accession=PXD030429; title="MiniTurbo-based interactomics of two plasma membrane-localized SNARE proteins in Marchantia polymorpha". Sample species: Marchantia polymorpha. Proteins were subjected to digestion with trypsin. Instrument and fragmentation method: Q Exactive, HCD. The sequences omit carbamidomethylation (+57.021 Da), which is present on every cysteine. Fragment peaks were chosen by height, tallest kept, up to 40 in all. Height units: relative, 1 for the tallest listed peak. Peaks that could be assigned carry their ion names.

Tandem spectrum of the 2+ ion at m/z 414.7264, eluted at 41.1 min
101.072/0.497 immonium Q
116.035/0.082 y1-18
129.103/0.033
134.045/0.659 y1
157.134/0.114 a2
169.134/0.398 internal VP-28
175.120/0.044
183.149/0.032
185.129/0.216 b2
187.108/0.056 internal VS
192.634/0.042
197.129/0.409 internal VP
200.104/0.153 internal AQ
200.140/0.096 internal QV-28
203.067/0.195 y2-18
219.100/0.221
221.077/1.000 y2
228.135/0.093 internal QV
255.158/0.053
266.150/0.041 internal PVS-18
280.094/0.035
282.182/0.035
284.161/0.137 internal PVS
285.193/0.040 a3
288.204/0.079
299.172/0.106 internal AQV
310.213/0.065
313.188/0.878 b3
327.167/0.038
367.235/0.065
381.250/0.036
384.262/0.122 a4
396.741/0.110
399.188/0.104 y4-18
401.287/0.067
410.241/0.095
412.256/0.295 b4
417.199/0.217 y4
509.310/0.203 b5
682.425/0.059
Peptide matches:
* IAQVPVSD, 99%
Mods: none
Calculated monoisotopic mass: 827.4389 Da
Intensity explained: 85%
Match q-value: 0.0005
Protein: ATP synthase subunit alpha, chloroplastic (atpA, A0A2Z6DT34)
Location: 95-102
Taxon: Marchantia polymorpha
Neutral mass: 827.438 Da
Residues whose order the peaks leave open: I1-A2